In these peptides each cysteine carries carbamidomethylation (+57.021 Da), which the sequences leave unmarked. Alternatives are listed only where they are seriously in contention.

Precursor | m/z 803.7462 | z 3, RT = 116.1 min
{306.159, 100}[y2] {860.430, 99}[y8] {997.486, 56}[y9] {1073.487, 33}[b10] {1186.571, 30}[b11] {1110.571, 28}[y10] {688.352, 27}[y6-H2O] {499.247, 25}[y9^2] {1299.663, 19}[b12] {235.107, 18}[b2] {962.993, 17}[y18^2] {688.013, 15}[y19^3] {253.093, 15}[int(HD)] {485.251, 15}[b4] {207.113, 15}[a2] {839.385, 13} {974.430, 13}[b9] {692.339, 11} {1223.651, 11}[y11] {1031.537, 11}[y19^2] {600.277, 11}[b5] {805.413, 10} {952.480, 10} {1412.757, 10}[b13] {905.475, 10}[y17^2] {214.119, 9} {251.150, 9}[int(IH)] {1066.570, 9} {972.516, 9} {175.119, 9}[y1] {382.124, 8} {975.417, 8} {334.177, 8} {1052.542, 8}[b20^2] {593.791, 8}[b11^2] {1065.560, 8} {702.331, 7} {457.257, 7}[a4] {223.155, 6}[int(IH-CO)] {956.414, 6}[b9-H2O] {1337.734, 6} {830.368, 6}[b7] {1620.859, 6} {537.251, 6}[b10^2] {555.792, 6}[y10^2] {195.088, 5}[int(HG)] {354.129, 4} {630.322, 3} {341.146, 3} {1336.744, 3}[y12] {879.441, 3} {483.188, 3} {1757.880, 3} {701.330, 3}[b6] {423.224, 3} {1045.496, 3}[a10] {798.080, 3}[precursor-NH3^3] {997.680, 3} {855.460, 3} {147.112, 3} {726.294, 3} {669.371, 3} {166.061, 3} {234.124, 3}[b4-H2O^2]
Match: SFIHDTESGVLILHGPTALDMR, near certain
Modifications: none
Formula: C106H169N29O33S
Calculated monoisotopic mass: 2408.2158 Da
Precursor mass error: +0.4 ppm
Protein: PLD phosphodiesterase domain-containing protein (Bd1257, Q6MNJ6)
Observed mass: 2408.217 Da

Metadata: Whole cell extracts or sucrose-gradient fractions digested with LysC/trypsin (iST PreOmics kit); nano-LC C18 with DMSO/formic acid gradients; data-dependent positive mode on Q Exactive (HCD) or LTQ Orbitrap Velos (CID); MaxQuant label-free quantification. The sample: organism: Bdellovibrio bacteriovorus; material: cells; extract: whole cell extract; method: Q Exactive, HCD, 120 min gradient. The sample was digested using trypsin. Fragmented by HCD.